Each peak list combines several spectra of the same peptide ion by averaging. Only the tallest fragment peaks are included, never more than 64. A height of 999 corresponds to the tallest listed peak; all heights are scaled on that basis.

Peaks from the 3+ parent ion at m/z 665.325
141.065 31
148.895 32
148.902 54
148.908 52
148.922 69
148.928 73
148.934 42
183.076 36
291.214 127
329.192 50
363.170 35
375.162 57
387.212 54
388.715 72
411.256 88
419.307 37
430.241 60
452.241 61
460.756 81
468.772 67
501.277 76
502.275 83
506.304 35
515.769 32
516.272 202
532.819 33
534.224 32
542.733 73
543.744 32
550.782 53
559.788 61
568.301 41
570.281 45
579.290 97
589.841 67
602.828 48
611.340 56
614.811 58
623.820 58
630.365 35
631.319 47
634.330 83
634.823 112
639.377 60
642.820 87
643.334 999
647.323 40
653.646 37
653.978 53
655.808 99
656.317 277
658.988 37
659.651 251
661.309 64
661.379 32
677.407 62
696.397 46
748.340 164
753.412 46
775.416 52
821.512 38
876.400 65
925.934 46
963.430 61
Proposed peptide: (itraq4)-GEK(itraq4)GDAGQSQSC(cam)ATGPR (high, 99%)
Modifications: an iTRAQ 4-plex tag on the N-terminus, an iTRAQ 4-plex tag on K3 and carbamidomethylation on C12 | Formula: C73[13C]6H132N26[15N]2O30S | Share of listed intensity explained: 25%
What each peak is:
141.065 31 none
148.895 32 none
148.902 54 none
148.908 52 none
148.922 69 none
148.928 73 none
148.934 42 none
183.076 36 none
291.214 127 none
329.192 50 y_3
363.170 35 none
375.162 57 none
387.212 54 none
388.715 72 none
411.256 88 none
419.307 37 none
430.241 60 y_4
452.241 61 b_7²⁺
460.756 81 none
468.772 67 none
501.277 76 y_5
502.275 83 none
506.304 35 none
515.769 32 none
516.272 202 b_8²⁺
532.819 33 none
534.224 32 none
542.733 73 none
543.744 32 none
550.782 53 b_9-H2O²⁺
559.788 61 b_9²⁺
568.301 41 none
570.281 45 none
579.290 97 none
589.841 67 none
602.828 48 none
611.340 56 none
614.811 58 b_10-H2O²⁺
623.820 58 b_10²⁺
630.365 35 none
631.319 47 none
634.330 83 none
634.823 112 none
639.377 60 none
642.820 87 none
643.334 999 none
647.323 40 none
653.646 37 none
653.978 53 none
655.808 99 none
656.317 277 none
658.988 37 none
659.651 251 p-NH3³⁺
661.309 64 y_6
661.379 32 none
677.407 62 none
696.397 46 none
748.340 164 y_7
753.412 46 none
775.416 52 b_5
821.512 38 none
876.400 65 y_8
925.934 46 none
963.430 61 y_9

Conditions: The sample is from Plasmodium falciparum. The fragments were produced by HCD.